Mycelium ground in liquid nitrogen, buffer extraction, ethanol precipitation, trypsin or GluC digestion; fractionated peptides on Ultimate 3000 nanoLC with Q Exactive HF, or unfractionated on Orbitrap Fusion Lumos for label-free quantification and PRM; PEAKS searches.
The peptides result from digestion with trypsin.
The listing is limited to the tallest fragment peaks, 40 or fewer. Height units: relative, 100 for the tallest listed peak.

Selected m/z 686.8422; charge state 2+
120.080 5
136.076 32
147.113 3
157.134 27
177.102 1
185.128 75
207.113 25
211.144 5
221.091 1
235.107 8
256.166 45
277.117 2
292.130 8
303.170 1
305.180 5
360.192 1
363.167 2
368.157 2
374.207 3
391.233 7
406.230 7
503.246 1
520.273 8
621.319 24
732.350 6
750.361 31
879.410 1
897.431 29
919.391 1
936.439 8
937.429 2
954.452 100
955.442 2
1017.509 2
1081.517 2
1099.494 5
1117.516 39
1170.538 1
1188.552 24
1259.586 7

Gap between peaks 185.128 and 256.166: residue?
The distance between the peaks is 71.038, which fits the residue mass of alanine (A), 71.037.

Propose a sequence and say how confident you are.
1) LAAYGFETNTGTK 0.99

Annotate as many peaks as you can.
immonium F = 120.080; immonium Y = 136.076; y1 = 147.113; a2 = 157.134; b2 = 185.128; AY-CO internal = 207.113; YG internal = 221.091; AY internal = 235.107; b3 = 256.166; FE internal = 277.117; AYG internal = 292.130; y3 = 305.180; AAYG internal = 363.167; y4 = 406.230; y5-NH3 = 503.246; y5 = 520.273; y6 = 621.319; y7-H2O = 732.350; y7 = 750.361; y8 = 897.431; y9-H2O = 936.439; y9-NH3 = 937.429; y9 = 954.452; y10 = 1117.516; y11-H2O = 1170.538; y11 = 1188.552; y12 = 1259.586

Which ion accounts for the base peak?
The ion at m/z 954.452 is y9, corresponding to the last 9 residues (GFETNTGTK), charge 1+.

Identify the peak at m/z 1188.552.
The peak at m/z 1188.552 is assigned to y11, which represents the last 11 residues (AYGFETNTGTK), charge 1+.